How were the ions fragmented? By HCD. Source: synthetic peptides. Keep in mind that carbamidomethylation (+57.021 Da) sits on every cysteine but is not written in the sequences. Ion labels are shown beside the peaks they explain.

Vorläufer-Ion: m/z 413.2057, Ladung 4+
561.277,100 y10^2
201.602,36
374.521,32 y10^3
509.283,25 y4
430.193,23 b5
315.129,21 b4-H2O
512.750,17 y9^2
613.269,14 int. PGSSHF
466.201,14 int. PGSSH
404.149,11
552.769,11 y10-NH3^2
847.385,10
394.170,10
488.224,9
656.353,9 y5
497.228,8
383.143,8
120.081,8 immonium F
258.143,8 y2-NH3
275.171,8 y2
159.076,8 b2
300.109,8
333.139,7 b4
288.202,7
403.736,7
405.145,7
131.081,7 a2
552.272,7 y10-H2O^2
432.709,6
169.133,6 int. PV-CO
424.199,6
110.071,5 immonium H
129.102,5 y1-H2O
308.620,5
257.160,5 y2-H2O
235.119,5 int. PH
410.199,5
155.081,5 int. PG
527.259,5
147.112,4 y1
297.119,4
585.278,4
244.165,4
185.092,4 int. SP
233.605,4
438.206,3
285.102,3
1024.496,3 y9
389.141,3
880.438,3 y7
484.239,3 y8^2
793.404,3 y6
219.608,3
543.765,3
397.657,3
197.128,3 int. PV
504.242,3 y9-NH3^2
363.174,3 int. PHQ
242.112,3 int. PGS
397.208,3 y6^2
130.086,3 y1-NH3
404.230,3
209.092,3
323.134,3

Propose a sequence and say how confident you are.
1. SASSPVPGSSHFPHQK (secure, 99%)